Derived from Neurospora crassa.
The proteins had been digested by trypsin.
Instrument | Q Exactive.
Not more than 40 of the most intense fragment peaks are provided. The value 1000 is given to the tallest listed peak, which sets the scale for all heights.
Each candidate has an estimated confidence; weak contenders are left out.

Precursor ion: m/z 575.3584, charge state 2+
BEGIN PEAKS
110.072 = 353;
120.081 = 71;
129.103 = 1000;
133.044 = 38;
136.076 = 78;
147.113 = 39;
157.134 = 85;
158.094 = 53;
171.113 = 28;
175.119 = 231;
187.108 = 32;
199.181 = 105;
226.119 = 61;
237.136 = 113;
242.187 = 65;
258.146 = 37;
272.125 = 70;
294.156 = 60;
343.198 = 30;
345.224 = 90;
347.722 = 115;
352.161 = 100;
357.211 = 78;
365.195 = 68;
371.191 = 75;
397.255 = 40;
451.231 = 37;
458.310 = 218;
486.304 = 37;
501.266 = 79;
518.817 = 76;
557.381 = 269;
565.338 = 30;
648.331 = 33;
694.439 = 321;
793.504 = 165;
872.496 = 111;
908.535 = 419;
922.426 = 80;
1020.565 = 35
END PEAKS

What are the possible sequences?
1. IKDVHVIGIR: confident

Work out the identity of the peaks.
- 175.119: y1 +R
- 345.224: y3 +GI
- 458.310: y4 +I
- 557.381: y5 +V
- 694.439: y6 +H
- 347.722: y6^2
- 793.504: y7 +V
- 397.255: y7^2
- 908.535: y8 +D
- 518.817: y9^2 +K
- 242.187: b2 +IK
- 357.211: b3 +D
- 158.094: y1-17
- 171.113: int IG
- 237.136: int VH
- 343.198: int KDV
- 352.161: int DVH
- 451.231: int DVHV
- 110.072: immonium H

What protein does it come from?
2-oxoglutarate reductase (NCU01439, Q7RWH3), residues 96 to 105.

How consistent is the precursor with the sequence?
We calculate m/z 575.3588, so the error is -0.6 ppm.

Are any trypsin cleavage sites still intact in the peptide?
1, C-terminal to K2.

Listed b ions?
b2 and b3.